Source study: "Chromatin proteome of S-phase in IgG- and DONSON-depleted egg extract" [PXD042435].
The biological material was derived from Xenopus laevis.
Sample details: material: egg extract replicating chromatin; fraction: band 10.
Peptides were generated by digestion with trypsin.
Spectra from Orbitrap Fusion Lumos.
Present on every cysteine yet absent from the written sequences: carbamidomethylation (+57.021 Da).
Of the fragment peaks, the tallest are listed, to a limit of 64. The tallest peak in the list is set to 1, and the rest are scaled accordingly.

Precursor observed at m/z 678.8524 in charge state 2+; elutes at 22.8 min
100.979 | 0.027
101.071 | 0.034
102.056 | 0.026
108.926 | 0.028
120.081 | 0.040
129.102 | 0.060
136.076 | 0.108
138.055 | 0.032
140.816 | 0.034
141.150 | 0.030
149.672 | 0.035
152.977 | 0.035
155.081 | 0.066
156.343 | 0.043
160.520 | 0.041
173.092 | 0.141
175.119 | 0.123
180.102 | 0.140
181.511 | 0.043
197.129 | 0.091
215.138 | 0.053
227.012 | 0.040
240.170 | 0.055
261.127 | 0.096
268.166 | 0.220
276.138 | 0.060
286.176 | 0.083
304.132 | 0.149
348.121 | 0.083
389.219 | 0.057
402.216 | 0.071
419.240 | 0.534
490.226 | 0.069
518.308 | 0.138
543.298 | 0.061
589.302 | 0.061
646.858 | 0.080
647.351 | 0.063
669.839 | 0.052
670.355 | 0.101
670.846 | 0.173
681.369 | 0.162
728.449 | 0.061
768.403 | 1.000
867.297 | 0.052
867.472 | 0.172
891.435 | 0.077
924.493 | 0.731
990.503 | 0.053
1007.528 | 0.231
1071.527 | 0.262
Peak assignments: imm(F) = 120.081; imm(Y) = 136.076; b2-H2O = 155.081; b2 = 173.092; y1 = 175.119; int. VP = 197.129; int. TI = 215.138; int. IM[Oxidation] = 261.127; b3-H2O = 268.166; b3 = 286.176; int. M[Oxidation]GV = 304.132; y3-NH3 = 402.216; y3 = 419.240; y4 = 518.308; b6 = 589.302; y5 = 681.369; y6 = 768.403; y7 = 867.472; y8 = 924.493; y9-CH4SO = 1007.528; y9 = 1071.527
Best match: ATIM[Oxidation]GVSYVPFR, almost certain
Calculated monoisotopic mass: 1355.6908 Da | Error: -0.4 ppm | Matched intensity: 72% | Backbone bonds with an ion: 9 of 11 | Source protein: LOC495401 protein (rpa3.L, Q5U510) | Location: 77-88 | Taxon: Xenopus laevis | Precursor neutral mass: 1355.690 Da